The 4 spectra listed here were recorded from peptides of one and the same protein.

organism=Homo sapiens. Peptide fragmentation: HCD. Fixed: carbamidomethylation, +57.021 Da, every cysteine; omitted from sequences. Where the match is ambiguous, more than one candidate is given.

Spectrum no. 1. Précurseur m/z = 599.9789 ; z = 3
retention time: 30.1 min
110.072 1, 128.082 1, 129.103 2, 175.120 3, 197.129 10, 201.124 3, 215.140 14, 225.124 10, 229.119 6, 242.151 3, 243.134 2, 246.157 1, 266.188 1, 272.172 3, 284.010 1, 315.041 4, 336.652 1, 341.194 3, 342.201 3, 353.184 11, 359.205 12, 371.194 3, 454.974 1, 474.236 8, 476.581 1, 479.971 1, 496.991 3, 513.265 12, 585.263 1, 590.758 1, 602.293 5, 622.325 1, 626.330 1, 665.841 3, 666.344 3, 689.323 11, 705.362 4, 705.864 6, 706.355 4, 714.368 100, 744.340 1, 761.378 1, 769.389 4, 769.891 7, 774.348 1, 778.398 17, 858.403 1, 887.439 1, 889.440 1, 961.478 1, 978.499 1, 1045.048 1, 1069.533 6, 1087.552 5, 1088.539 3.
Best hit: ELQPSRPTSLSQDSPR (prob. 99%)
Ions assigned: 175.12: y1; 201.12: SL internal; 215.14: a2; 225.12: b2-H2O; 242.15: LQ internal; 243.13: b2; 272.17: y2; 336.65: y6-NH3^2+; 341.19: y3-H2O; 353.18: b3-H2O; 359.21: y3; 371.19: b3; 474.24: y4; 476.58: y13^3+; 585.26: y5-NH3; 602.29: y5; 622.33: y11^2+; 626.33: PSRPTS internal; 665.84: y12^2+; 666.34: y12^2+ M+1; 689.32: y6; 705.36: y13-H2O^2+; 705.86: y13-H2O^2+ M+1; 714.37: y13^2+; 769.39: y14-H2O^2+; 769.89: y14-NH3^2+; 778.40: y14^2+; 889.44: y8; 978.50: b9-H2O; 1069.53: y10-H2O; 1087.55: y10

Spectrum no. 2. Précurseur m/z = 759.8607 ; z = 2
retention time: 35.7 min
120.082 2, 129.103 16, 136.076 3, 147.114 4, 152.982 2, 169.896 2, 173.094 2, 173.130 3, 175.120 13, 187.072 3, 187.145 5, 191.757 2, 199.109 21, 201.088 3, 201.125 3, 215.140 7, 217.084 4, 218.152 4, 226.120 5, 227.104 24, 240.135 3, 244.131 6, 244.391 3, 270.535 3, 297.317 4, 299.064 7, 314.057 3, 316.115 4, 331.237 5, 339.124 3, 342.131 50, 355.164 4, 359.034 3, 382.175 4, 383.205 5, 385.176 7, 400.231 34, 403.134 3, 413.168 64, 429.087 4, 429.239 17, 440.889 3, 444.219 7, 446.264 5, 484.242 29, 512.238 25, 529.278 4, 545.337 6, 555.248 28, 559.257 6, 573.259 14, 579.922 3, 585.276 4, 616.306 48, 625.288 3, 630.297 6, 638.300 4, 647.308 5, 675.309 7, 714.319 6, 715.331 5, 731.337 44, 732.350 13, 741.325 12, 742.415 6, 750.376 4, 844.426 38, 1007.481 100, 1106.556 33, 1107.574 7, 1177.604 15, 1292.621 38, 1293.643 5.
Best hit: PEDAVYLDSEPQR (prob. 99%)
Ions assigned: 136.08: Imm-Y; 175.12: y1; 187.07: DA internal; 199.11: a2; 217.08: SE internal; 226.12: PQ internal; 227.10: b2; 316.12: EDA internal; 342.13: b3; 355.16: EPQ internal; 383.21: y3-NH3; 385.18: a4; 400.23: y3; 413.17: b4; 484.24: a5; 512.24: b5; 529.28: y4; 616.31: y5; 638.30: y11-NH3^2+; 647.31: a6; 675.31: b6; 714.32: y6-NH3; 731.34: y6; 844.43: y7; 1007.48: y8; 1106.56: y9; 1177.60: y10; 1292.62: y11

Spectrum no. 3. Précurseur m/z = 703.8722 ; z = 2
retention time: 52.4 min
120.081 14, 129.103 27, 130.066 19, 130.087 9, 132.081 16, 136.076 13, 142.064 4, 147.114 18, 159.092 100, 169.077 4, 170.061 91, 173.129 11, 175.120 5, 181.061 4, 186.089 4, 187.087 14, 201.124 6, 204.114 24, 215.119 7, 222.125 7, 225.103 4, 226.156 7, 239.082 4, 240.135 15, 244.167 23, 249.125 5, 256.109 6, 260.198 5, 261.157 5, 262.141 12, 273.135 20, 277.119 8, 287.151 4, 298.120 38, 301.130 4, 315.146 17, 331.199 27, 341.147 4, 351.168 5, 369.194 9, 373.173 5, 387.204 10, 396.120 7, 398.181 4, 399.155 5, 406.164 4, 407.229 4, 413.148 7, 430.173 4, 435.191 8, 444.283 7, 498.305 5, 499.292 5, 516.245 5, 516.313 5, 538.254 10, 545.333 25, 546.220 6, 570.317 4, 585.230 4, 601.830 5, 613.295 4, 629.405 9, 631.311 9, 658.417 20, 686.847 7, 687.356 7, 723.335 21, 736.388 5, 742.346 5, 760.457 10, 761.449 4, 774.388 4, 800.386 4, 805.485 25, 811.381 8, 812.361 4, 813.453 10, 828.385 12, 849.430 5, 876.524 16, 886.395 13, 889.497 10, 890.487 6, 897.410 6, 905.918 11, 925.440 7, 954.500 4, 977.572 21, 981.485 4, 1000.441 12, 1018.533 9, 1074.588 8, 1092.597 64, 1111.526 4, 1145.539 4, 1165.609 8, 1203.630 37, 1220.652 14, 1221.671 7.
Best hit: WQDTAFITLSPK (prob. 99%)
Ions assigned: 120.08: Imm-F; 129.10: y1-H2O; 130.09: y1-NH3; 147.11: y1; 159.09: Imm-W; 173.13: LS-CO internal; 201.12: LS internal; 226.16: y2-H2O; 244.17: y2; 287.15: a2; 298.12: b2-NH3; 315.15: b2; 331.20: y3; 413.15: b3-NH3; 430.17: b3; 435.19: DTAF internal; 444.28: y4; 545.33: y5; 585.23: b5-NH3; 601.83: y11-H2O^2+; 658.42: y6; 805.49: y7; 876.52: y8; 977.57: y9; 1074.59: y10-H2O; 1092.60: y10; 1203.63: y11-NH3; 1220.65: y11

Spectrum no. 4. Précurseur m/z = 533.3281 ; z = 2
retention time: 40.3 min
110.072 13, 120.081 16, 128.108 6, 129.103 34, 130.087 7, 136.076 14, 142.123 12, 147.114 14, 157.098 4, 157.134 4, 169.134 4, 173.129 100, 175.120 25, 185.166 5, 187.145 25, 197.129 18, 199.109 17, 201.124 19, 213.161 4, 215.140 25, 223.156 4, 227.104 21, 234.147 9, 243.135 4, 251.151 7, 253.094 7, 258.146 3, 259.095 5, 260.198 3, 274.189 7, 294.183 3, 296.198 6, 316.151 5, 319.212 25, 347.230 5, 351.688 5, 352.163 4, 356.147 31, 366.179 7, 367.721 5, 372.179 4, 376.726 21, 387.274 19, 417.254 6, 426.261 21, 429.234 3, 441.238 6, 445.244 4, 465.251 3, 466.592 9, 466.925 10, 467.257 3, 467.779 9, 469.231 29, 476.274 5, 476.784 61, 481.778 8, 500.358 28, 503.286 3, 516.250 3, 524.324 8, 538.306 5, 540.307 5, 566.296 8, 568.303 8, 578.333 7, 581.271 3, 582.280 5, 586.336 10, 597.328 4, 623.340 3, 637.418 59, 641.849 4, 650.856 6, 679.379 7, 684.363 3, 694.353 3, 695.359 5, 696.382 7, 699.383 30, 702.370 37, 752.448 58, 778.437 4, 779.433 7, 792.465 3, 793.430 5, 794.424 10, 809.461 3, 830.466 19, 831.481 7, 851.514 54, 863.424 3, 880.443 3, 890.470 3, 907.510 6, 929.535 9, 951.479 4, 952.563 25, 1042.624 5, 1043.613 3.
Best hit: ITVDHLLVR (prob. 99%)
Ions assigned: 110.07: Imm-H; 173.13: TV-CO internal; 175.12: y1; 185.17: LV-CO internal; 187.15: a2; 197.13: b2-H2O; 201.12: TV internal; 213.16: LV internal; 215.14: b2; 223.16: HL-CO internal; 251.15: HL internal; 253.09: DH internal; 274.19: y2; 296.20: b3-H2O; 316.15: TVD internal; 319.21: y5^2+; 352.16: VDH internal; 366.18: DHL internal; 367.72: y6-H2O^2+; 376.73: y6^2+; 387.27: y3; 417.25: y7-H2O^2+; 426.26: y7^2+; 429.23: b4; 465.25: VDHL internal; 467.78: y8-H2O^2+; 476.78: y8^2+; 500.36: y4; 524.32: precursor-H2O^2+; 566.30: b5; 637.42: y5; 679.38: b6; 752.45: y6; 792.47: b7; 851.51: y7; 952.56: y8

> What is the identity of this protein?
Protein-glutamine gamma-glutamyltransferase 5 (TGM5, O43548).

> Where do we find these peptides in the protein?
ITVDHLLVR (26-34), PEDAVYLDSEPQR (145-157), ELQPSRPTSLSQDSPR (477-492), WQDTAFITLSPK (559-570).

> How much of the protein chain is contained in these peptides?
Of 720 residues, they cover 50 (7%).